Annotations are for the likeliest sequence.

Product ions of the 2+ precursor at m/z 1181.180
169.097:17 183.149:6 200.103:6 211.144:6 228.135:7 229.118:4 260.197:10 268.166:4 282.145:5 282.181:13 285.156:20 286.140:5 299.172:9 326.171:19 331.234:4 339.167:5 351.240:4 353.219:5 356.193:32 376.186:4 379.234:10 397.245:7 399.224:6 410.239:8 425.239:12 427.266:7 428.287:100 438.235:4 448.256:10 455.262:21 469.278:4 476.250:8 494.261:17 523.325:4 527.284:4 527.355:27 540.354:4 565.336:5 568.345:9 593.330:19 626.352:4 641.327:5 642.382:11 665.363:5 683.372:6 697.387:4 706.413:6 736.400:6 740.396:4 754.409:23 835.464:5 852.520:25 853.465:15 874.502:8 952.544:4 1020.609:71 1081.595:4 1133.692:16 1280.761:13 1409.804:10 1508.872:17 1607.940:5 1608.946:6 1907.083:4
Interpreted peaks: y2 +IK 260.197, y3 +A 331.234, y4 +P 428.287, y5 +V 527.355, y6 +D 642.382, y8 +PI 852.520, y10 +PA 1020.609, y11 +L 1133.692, y12 +F 1280.761, y13 +E 1409.804, y14 +V 1508.872, y15 +V 1607.940, y18 +LDA 1907.083, b3 +GVQ 285.156, b4 +A 356.193, b5 +V 455.262, b6 +L 568.345, b7 +D 683.372, b8 +A 754.409, b10 +VV 952.544, b11 +E 1081.595, b4-NH3 339.167, b5-NH3 438.235, b7-H2O 665.363, b8-H2O 736.400, b9-H2O 835.464, a5 427.266, a6 540.354, int PA 169.097, int LP-CO 183.149, int QA 200.103, int LP 211.144, int VQ 228.135, int LD 229.118, int VPA 268.166, int LPA 282.181, int DAV 286.140, int VQA 299.172, int PID 326.171, int VEF 376.186, int LPAP 379.234, int AVLD 399.224, int PIDV 425.239, int PAPID 494.261, int PAPIDV 593.330, y15 iso1 1608.946
Best hit: GVQAVLDAVVEFLPAPIDVPAIK, probability 99%
Mods: none; Molecular formula: C111H181N25O31; Calculated mass: 2360.3355 Da; Share of listed intensity explained: 85%; Residues the ladder does not order: G1-Q3, P14-A15, P16-I17, I22-K23

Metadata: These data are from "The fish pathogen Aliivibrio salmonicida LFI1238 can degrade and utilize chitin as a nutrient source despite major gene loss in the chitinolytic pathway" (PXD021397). The specimen is from Aliivibrio salmonicida LFI1238. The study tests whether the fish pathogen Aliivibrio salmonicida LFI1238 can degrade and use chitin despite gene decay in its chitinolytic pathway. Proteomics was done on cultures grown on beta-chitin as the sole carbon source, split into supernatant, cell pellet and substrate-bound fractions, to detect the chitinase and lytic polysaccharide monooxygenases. The sample: strain: LFI1238; medium: minimal medium with 1% beta-chitin as sole carbon source; time: mid-exponential phase. The proteins underwent trypsin digestion. Instrument and fragmentation method: Q Exactive, HCD.